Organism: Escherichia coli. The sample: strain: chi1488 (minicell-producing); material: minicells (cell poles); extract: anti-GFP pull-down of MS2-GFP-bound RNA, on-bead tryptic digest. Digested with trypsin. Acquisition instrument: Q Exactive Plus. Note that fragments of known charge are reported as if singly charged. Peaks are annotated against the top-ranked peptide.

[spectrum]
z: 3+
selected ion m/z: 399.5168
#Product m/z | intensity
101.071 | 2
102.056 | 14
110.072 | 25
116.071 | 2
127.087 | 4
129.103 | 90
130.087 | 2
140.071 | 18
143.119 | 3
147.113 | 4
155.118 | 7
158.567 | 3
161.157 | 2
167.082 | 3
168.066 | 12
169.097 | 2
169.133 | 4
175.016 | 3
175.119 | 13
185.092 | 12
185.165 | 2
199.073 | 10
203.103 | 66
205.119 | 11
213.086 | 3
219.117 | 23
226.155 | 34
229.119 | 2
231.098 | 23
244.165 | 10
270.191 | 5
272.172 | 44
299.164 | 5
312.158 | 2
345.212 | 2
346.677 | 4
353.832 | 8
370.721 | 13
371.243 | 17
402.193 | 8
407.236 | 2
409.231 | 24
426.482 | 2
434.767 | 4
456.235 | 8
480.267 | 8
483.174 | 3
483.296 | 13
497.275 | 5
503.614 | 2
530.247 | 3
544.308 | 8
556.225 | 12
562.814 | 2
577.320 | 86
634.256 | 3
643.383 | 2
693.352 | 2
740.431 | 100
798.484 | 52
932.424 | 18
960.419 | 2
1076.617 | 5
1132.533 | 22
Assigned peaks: 577.320: y5, 272.172: y2, 110.072: imm H, 409.231: y3, 219.117: a2, 932.424: y8-H2O, 102.056: imm E, 175.119: y1, 556.225: b5-CH4SO, 205.119: y3++, 402.193: y7-H2O++, 480.267: y4, 346.677: y6++
Ranked matches:
1. M(ox)VEEDPAHPR, 0.99
Molecular formula: C49H77N15O18S | Mass error: -0.5 ppm | Matched intensity: 32% | Bond coverage: 6 of 9 | Protein match: DNA-binding dual transcriptional regulator OmpR (ompR, P0AA18) | Species: Escherichia coli | Observed mass: 1195.529 Da | Order not shown by the fragments: M1-E4